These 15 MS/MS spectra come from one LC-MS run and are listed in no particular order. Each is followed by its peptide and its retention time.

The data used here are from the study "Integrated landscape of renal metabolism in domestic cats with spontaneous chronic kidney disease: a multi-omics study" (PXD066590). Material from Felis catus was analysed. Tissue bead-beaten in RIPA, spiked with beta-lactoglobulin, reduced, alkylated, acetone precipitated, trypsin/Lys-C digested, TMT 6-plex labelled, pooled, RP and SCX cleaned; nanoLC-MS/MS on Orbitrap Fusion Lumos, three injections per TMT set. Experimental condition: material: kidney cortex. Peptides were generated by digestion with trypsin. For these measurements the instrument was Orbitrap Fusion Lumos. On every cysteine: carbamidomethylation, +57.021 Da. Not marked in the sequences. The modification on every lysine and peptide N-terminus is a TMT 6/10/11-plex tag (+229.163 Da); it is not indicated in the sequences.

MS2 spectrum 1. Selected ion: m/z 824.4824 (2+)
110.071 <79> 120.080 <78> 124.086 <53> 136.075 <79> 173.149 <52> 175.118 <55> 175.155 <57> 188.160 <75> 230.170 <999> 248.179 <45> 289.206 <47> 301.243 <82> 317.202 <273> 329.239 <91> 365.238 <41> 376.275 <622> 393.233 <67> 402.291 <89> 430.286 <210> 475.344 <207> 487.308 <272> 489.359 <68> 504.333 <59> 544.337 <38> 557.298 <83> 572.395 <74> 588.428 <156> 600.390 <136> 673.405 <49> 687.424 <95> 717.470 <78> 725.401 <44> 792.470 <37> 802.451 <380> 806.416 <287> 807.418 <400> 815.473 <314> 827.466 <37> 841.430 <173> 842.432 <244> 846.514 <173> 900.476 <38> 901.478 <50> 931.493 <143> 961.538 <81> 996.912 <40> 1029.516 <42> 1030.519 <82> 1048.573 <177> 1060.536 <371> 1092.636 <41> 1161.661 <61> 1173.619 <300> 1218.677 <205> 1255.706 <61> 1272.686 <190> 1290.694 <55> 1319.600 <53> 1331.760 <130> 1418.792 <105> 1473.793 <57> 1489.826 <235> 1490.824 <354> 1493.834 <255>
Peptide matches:
1. SLGLSDEEIVK 99%
Fragment matches:
- intact tag, 230.170
- a1, 289.206
- b1, 317.202
- y1, 376.275
- a2, 402.291
- b2, 430.286
- y2, 475.344
- b3, 487.308
- a4, 572.395
- y3, 588.428
- b4, 600.390
- b5, 687.424
- y4, 717.470
- b6, 802.451
- precursor-H2O++, 815.473
- y5, 846.514
- b7, 931.493
- y6, 961.538
- y7, 1048.573
- b8, 1060.536
- y8, 1161.661
- b9, 1173.619
- y9, 1218.677
- b10, 1272.686
- y10, 1331.760
Eluted at 106.9 min

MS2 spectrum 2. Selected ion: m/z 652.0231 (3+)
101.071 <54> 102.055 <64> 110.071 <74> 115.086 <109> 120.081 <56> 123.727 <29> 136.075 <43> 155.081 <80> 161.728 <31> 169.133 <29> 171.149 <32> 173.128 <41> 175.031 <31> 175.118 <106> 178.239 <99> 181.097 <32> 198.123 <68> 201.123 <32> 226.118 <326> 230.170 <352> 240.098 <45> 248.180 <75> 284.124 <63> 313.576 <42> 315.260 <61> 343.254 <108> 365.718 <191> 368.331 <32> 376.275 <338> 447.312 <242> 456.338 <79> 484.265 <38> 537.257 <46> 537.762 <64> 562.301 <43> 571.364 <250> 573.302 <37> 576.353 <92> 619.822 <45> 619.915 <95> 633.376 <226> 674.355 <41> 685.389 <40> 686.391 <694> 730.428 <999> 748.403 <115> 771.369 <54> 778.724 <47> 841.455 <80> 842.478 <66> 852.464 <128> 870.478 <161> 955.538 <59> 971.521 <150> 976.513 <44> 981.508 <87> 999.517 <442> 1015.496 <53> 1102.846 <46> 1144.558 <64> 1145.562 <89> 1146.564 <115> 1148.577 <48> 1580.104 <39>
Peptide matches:
1. ILDDPSEPQPGEAK 99%
Fragment matches:
- Imm-Q, 101.071
- Imm-E, 102.055
- int. PG, 155.081
- int. PQ-CO, 198.123
- int. PQ, 226.118
- intact tag, 230.170
- int. PGE, 284.124
- a1, 315.260
- b1, 343.254
- y5++, 365.718
- y1, 376.275
- y2, 447.312
- b2, 456.338
- b3, 571.364
- y3, 576.353
- y4, 633.376
- b4, 686.391
- y5, 730.428
- y6-NH3, 841.455
- a6, 842.478
- b6-H2O, 852.464
- b6, 870.478
- y7, 955.538
- a7, 971.521
- b7-H2O, 981.508
- b7, 999.517
Eluted at 78.2 min

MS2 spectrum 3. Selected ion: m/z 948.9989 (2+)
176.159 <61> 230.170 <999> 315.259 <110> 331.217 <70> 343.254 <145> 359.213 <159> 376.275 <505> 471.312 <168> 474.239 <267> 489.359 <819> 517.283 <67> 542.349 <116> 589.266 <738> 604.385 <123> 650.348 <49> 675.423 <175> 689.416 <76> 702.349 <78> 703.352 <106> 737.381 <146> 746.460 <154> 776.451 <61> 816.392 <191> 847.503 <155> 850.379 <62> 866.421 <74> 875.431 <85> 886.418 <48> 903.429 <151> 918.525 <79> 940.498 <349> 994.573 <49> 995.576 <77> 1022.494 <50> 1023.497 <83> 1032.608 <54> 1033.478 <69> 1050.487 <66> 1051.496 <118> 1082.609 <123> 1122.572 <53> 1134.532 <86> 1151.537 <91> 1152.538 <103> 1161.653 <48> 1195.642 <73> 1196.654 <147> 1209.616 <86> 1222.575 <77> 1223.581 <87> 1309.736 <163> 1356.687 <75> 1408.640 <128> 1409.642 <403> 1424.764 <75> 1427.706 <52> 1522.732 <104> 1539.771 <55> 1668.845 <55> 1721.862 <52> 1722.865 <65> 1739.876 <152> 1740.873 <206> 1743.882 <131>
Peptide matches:
1. EDDLNSFTAADLK 99%
Fragment matches:
- intact tag, 230.170
- a1, 331.217
- b1, 359.213
- y1, 376.275
- b2, 474.239
- y2, 489.359
- b3, 589.266
- y3, 604.385
- y4, 675.423
- b4, 702.349
- y5, 746.460
- b5, 816.392
- y6, 847.503
- a6, 875.431
- b6, 903.429
- y7, 994.573
- a7, 1022.494
- b7, 1050.487
- b8, 1151.537
- b8 isotope, 1152.538
- y9, 1195.642
- b9, 1222.575
- b9 isotope, 1223.581
- b11, 1408.640
Eluted at 120.3 min

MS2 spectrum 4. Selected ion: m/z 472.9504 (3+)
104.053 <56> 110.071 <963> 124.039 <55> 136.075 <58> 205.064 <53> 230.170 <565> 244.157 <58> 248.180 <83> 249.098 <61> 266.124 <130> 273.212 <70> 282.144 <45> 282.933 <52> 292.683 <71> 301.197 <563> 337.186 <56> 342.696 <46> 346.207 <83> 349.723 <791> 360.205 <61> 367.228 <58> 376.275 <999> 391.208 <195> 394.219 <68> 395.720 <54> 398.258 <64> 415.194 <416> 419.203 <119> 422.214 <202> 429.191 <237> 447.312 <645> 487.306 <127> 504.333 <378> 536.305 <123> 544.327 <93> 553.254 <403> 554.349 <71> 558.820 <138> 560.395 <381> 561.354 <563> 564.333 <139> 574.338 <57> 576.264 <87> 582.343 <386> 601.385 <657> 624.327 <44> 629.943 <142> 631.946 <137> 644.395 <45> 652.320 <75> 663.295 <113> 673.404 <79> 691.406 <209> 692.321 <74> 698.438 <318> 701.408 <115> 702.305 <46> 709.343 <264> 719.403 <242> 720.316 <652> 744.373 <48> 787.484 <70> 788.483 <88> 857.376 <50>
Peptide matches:
1. APPSHPPQK 99%
Fragment matches:
- Imm-H, 110.071
- intact tag, 230.170
- y2-NH3++, 244.157
- a1, 273.212
- int. PPS, 282.144
- y3-NH3++, 292.683
- y3++, 301.197
- y4++, 349.723
- b5++, 360.205
- y1, 376.275
- b2, 398.258
- int. PPSH, 419.203
- y2-NH3, 487.306
- y2, 504.333
- a4, 554.349
- y8++, 558.820
- b4-H2O, 564.333
- b4, 582.343
- y3, 601.385
- a5, 691.406
- y4, 698.438
- b5, 719.403
Eluted at 21.2 min

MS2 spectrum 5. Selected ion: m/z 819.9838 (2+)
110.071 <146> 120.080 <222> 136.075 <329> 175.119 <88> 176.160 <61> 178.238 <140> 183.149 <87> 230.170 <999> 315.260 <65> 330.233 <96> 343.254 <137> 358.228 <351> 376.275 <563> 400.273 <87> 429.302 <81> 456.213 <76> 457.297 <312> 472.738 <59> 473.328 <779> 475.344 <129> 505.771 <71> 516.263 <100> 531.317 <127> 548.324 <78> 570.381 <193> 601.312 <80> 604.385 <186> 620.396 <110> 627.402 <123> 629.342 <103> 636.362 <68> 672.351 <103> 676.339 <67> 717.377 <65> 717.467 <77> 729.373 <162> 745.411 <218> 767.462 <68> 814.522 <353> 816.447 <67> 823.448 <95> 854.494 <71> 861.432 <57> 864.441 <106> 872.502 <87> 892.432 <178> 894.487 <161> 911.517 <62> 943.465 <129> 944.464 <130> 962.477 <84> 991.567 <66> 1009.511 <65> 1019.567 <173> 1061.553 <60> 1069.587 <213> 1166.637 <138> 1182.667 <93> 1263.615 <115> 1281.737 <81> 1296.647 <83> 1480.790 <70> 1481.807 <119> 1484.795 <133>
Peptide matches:
1. QVIGTGSFFPK 99%
Fragment matches:
- Imm-F, 120.080
- intact tag, 230.170
- a1, 330.233
- b1, 358.228
- y1, 376.275
- a2, 429.302
- b2, 457.297
- y2, 473.328
- b3, 570.381
- y3, 620.396
- b4, 627.402
- y4, 767.462
- y5, 854.494
- b7, 872.502
- y6-NH3, 894.487
- y6, 911.517
- b8, 1019.567
- y8, 1069.587
- b9, 1166.637
- y9, 1182.667
- y10, 1281.737
Eluted at 120.2 min

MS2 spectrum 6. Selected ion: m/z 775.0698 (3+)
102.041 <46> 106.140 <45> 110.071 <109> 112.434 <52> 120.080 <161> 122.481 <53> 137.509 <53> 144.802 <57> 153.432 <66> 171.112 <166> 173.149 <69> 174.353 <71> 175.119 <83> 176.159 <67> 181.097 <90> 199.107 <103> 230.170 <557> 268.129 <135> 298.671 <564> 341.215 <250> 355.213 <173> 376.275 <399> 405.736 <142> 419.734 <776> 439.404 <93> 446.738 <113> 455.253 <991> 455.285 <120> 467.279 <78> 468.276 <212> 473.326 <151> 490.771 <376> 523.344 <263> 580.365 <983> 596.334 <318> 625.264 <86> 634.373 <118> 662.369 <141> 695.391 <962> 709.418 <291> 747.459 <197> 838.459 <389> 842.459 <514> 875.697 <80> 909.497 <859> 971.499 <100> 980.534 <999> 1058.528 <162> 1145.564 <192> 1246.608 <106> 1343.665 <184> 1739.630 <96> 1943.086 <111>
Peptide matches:
1. THQIEAAPTSSEFDGFK 99%
Fragment matches:
- Imm-H, 110.071
- Imm-F, 120.080
- int. PT-CO, 171.112
- int. PT-H2O, 181.097
- int. PT, 199.107
- intact tag, 230.170
- b3++, 298.671
- b4++, 355.213
- y1, 376.275
- b5++, 419.734
- b6-NH3++, 446.738
- b6++, 455.253
- b2, 468.276
- b7++, 490.771
- y2, 523.344
- y3, 580.365
- b3, 596.334
- y4, 695.391
- b4, 709.418
- b5, 838.459
- y5, 842.459
- b6, 909.497
- y6, 971.499
- b7, 980.534
- y7, 1058.528
- y8, 1145.564
- y9, 1246.608
- y10, 1343.665
Eluted at 68.0 min

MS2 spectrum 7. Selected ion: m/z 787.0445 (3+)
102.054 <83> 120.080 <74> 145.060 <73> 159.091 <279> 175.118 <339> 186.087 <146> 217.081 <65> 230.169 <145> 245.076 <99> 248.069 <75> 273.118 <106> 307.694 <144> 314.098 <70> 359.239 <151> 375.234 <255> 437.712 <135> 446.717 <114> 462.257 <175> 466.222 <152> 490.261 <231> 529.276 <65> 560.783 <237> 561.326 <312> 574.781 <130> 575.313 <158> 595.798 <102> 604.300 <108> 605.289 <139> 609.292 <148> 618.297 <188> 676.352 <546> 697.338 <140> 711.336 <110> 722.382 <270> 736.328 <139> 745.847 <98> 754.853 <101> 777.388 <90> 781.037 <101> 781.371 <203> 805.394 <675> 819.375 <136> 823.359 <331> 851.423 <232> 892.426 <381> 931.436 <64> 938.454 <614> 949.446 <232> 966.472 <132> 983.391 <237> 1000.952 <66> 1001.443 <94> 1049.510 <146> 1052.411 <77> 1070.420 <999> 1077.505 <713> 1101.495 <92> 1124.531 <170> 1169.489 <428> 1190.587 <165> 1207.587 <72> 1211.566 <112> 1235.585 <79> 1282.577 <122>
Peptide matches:
1. IRDESASCSWSEFSEALR 99%
Fragment matches:
- Imm-E, 102.054
- Imm-F, 120.080
- Imm-W, 159.091
- y1, 175.118
- intact tag, 230.169
- b3++, 307.694
- y3, 359.239
- b8++, 574.781
- y5, 575.313
- b9-H2O++, 609.292
- b9++, 618.297
- b10++, 711.336
- y6, 722.382
- b11-H2O++, 745.847
- b11++, 754.853
- precursor-H2O+++, 781.037
- precursor-NH3+++, 781.371
- b12++, 819.375
- y7, 851.423
- y8, 938.454
- b15++, 1000.952
- y9, 1124.531
- a9, 1207.587
- y10, 1211.566
- b9, 1235.585
Eluted at 113.8 min

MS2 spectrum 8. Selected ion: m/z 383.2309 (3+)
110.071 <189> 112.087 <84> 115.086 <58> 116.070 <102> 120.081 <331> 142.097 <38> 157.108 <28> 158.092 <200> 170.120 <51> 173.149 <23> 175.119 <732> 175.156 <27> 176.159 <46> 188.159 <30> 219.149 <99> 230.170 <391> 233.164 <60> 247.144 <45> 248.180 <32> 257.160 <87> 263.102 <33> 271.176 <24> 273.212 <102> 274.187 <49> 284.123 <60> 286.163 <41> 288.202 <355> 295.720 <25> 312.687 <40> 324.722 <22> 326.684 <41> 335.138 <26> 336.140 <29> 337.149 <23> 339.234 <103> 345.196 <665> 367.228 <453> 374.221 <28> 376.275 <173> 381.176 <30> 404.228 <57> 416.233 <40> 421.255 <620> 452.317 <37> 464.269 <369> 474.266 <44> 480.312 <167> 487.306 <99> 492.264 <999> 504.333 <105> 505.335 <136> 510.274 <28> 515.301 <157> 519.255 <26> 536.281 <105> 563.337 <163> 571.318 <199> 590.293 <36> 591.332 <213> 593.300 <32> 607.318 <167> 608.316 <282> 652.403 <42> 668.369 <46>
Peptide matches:
1. HLPPADLR 99%
Fragment matches:
- Imm-H, 110.071
- Imm-R-NH3, 112.087
- y1-H2O, 157.108
- y1-NH3, 158.092
- y1, 175.119
- intact tag, 230.170
- y2-NH3, 271.176
- int. PAD, 284.123
- y5++, 286.163
- y2, 288.202
- a1, 339.234
- b1, 367.228
- int. PPAD, 381.176
- a2, 452.317
- y4, 474.266
- b2, 480.312
- y5, 571.318
- y6, 668.369
Eluted at 26.7 min

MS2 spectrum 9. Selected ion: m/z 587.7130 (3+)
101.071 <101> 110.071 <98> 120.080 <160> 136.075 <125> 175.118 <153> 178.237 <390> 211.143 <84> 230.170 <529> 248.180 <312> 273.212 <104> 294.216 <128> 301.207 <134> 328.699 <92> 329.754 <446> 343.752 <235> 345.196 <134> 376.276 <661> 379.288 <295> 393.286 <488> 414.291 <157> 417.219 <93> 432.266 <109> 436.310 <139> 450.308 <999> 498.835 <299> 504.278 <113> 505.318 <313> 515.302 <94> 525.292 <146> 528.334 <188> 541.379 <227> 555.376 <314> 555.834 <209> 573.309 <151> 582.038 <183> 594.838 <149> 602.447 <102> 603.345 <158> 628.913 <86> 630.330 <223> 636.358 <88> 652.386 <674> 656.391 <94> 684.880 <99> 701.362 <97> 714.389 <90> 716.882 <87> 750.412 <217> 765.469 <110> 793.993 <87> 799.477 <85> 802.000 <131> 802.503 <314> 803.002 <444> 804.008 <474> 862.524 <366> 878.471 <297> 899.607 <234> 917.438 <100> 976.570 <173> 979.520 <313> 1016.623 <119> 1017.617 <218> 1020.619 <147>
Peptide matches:
1. KVVNPLFEK 99%
Fragment matches:
- Imm-F, 120.080
- intact tag, 230.170
- b1++, 294.216
- b2++, 343.752
- y1, 376.276
- b3++, 393.286
- b4++, 450.308
- b5++, 498.835
- y2, 505.318
- b6++, 555.376
- precursor-NH3+++, 582.038
- b7++, 628.913
- y3, 652.386
- y4, 765.469
- y5, 862.524
- b4, 899.607
- y6, 976.570
Eluted at 84.2 min

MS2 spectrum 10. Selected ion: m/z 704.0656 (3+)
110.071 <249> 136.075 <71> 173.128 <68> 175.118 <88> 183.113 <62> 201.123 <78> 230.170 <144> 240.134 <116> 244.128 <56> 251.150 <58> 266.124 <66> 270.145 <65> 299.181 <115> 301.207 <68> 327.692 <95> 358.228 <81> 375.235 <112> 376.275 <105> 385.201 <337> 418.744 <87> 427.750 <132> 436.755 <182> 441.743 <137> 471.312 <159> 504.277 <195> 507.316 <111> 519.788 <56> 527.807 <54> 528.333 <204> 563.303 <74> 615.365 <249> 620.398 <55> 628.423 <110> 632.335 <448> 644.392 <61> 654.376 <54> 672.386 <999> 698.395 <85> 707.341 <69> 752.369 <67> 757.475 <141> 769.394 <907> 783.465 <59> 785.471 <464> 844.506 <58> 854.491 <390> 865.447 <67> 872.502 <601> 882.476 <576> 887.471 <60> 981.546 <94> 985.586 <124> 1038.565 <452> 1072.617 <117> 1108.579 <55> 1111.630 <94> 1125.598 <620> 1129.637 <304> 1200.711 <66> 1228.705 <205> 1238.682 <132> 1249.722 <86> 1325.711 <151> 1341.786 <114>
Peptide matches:
1. AGLGSGLSLSGVIHQELSR 99%
Fragment matches:
- Imm-H, 110.071
- int. LS-CO, 173.128
- y1, 175.118
- int. LS-H2O, 183.113
- int. LS, 201.123
- intact tag, 230.170
- y4-NH3++, 244.128
- int. IH, 251.150
- int. HQ, 266.124
- b1, 301.207
- b2, 358.228
- y3, 375.235
- y6++, 385.201
- y7++, 441.743
- b3, 471.312
- y4, 504.277
- y9++, 519.788
- b4, 528.333
- y10++, 563.303
- b5, 615.365
- y5, 632.335
- a6, 644.392
- b6-H2O, 654.376
- b6, 672.386
- precursor-NH3+++, 698.395
- y6-NH3, 752.369
- a7, 757.475
- y6, 769.394
- b7, 785.471
- a8, 844.506
- b8-H2O, 854.491
- y7-NH3, 865.447
- b8, 872.502
- y7, 882.476
- y8, 981.546
- b9, 985.586
- y9, 1038.565
- b10, 1072.617
- y10-NH3, 1108.579
- b11-H2O, 1111.630
- y10, 1125.598
- b11, 1129.637
- a12, 1200.711
- b12, 1228.705
- y11, 1238.682
- y12, 1325.711
- b13, 1341.786
Eluted at 126.7 min

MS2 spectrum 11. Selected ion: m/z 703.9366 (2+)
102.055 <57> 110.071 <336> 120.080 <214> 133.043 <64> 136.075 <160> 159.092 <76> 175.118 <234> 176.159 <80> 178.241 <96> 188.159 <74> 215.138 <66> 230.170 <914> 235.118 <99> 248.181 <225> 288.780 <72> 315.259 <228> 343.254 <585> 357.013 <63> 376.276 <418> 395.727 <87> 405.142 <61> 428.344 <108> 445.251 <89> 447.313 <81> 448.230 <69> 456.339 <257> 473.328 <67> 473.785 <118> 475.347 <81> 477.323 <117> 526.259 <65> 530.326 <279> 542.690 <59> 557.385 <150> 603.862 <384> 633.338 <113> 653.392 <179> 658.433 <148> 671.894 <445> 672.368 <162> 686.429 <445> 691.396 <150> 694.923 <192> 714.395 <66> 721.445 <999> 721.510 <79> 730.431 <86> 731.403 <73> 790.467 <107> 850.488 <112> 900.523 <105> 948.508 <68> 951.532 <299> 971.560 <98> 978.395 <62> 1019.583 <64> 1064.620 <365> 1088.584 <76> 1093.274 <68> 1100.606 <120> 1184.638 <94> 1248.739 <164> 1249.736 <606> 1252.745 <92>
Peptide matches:
1. IITEPFTK 99%
Fragment matches:
- Imm-E, 102.055
- Imm-F, 120.080
- intact tag, 230.170
- a1, 315.259
- b1, 343.254
- y1, 376.276
- a2, 428.344
- b2, 456.339
- y2, 477.323
- b3, 557.385
- a4, 658.433
- b4, 686.429
- y4, 721.445
- y5, 850.488
- y6, 951.532
- y7, 1064.620
Eluted at 112.7 min

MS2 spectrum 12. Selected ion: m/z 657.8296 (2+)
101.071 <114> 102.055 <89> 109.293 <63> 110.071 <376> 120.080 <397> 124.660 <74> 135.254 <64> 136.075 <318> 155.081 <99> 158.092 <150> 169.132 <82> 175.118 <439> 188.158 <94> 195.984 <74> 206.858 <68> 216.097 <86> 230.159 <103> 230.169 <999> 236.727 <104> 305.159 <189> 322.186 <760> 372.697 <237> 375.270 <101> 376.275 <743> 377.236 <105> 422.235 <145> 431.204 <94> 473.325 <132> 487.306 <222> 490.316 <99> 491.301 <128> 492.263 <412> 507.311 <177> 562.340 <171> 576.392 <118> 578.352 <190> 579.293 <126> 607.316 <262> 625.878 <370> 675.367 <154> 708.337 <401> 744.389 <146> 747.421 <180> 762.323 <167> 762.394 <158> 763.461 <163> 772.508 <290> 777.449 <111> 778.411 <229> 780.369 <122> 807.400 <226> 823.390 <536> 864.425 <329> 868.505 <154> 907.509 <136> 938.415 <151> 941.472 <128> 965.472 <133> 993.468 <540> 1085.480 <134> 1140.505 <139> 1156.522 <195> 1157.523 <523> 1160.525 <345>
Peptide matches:
1. FDSEVGEFR 99%
Fragment matches:
- Imm-E, 102.055
- Imm-F, 120.080
- y1-NH3, 158.092
- y1, 175.118
- intact tag, 230.169
- y2-NH3, 305.159
- y2, 322.186
- b1, 377.236
- b2, 492.263
- b3, 579.293
- y5, 607.316
- b4, 708.337
- b5, 807.400
- y7, 823.390
- b6, 864.425
- y8, 938.415
- a7, 965.472
- b7, 993.468
Eluted at 82.9 min

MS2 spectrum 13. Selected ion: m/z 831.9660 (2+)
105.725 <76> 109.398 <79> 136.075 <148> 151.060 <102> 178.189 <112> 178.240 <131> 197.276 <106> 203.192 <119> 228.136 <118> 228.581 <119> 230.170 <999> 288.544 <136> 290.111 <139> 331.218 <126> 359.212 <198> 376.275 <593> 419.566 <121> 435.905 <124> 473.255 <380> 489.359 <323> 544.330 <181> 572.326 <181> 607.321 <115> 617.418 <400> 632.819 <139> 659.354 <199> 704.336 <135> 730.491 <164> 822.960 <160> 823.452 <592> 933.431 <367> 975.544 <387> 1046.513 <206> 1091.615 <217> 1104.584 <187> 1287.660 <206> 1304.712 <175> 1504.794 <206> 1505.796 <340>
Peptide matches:
1. ENVSNCIQLK 99%
Fragment matches:
- intact tag, 230.170
- a1, 331.218
- b1, 359.212
- y1, 376.275
- b2, 473.255
- y2, 489.359
- a3, 544.330
- b3, 572.326
- y3, 617.418
- b4, 659.354
- y4, 730.491
- precursor-H2O++, 822.960
- precursor-NH3++, 823.452
- b6, 933.431
- b7, 1046.513
- y7, 1091.615
- b9, 1287.660
- y9, 1304.712
Eluted at 64.6 min

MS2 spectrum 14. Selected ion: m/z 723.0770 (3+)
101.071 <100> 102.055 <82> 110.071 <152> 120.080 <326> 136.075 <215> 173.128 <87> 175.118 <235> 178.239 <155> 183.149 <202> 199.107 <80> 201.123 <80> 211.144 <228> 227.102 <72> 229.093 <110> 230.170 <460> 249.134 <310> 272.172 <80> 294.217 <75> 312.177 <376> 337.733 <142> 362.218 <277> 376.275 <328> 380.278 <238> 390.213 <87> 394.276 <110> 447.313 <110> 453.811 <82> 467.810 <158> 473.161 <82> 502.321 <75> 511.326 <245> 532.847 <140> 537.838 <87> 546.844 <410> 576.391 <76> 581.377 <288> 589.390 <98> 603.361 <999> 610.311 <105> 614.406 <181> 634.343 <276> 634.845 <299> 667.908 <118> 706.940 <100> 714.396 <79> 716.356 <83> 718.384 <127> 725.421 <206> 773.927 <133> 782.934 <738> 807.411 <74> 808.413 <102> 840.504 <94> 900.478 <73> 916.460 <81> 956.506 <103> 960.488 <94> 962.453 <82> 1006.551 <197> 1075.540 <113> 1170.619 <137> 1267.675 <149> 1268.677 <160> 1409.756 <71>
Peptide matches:
1. KSIFSALEDDPLFAR 99%
Fragment matches:
- Imm-E, 102.055
- Imm-F, 120.080
- y1, 175.118
- intact tag, 230.170
- b1++, 294.217
- b2++, 337.733
- b3++, 394.276
- b4++, 467.810
- b5-H2O++, 502.321
- b5++, 511.326
- b6-H2O++, 537.838
- b6++, 546.844
- y5, 603.361
- b8++, 667.908
- y6, 718.384
- b9++, 725.421
- b10-H2O++, 773.927
- b10++, 782.934
- y8, 962.453
- y9, 1075.540
Eluted at 145.2 min

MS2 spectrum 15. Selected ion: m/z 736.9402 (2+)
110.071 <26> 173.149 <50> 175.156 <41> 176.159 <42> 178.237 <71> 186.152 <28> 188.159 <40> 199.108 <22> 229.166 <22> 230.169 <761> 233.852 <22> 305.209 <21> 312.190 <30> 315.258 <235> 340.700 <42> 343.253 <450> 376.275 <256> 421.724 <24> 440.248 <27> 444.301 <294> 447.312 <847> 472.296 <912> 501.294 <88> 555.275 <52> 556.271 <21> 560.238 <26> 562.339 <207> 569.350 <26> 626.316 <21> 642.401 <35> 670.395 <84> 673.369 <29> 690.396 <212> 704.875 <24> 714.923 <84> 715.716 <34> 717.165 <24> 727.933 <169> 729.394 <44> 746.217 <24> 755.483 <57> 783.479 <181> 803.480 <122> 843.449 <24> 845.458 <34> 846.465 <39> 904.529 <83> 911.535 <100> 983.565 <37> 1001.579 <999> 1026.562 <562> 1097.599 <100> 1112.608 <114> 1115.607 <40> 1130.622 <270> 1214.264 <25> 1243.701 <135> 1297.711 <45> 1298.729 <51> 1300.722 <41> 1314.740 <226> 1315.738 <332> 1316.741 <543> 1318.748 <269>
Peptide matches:
1. LEPTLQDAK 99%
Fragment matches:
- int. PT, 199.108
- intact tag, 230.169
- int. PTL, 312.190
- a1, 315.258
- b1, 343.253
- y1, 376.275
- int. PTLQ, 440.248
- a2, 444.301
- y2, 447.312
- b2, 472.296
- y7++, 501.294
- int. PTLQD, 555.275
- y3, 562.339
- b3, 569.350
- int. PTLQDA, 626.316
- a4, 642.401
- b4, 670.395
- y4-NH3, 673.369
- y4, 690.396
- precursor-H2O++, 727.933
- a5, 755.483
- b5, 783.479
- y5, 803.480
- y6, 904.529
- b6, 911.535
- y7-H2O, 983.565
- y7, 1001.579
- b7, 1026.562
- b8, 1097.599
- y8-H2O, 1112.608
- y8, 1130.622
Eluted at 70.9 min